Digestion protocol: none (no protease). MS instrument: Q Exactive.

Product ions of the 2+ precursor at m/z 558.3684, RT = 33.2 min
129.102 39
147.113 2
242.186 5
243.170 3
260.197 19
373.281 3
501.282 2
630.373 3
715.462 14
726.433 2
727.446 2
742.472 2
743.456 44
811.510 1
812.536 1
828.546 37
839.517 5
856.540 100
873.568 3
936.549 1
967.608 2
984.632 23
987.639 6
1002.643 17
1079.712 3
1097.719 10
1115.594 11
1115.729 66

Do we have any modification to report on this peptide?
The answer is no.

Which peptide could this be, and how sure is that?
{"KPRTFIIKL": 0.99}

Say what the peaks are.
ion	m/z
b7+	856.540
precursor+	1115.729
b6+	743.456
a7+	828.546
b8+	984.632
y2+	260.197
a6+	715.462
y8+	987.639
b7-NH3+	839.517
y2-H2O+	242.186
y2-NH3+	243.170
b5+	630.373
y3+	373.281
b8-NH3+	967.608
b6-NH3+	726.433

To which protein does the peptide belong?
ATP-binding cassette sub-family D member 2 (ABCD2, Q9UBJ2), residues 139 to 147.

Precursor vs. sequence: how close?
That is an error of -0.4 ppm, since the calculated m/z is 558.3686.

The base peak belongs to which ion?
m/z 856.540 is due to b7+, that is, the first 7 residues (KPRTFII), charge 1+.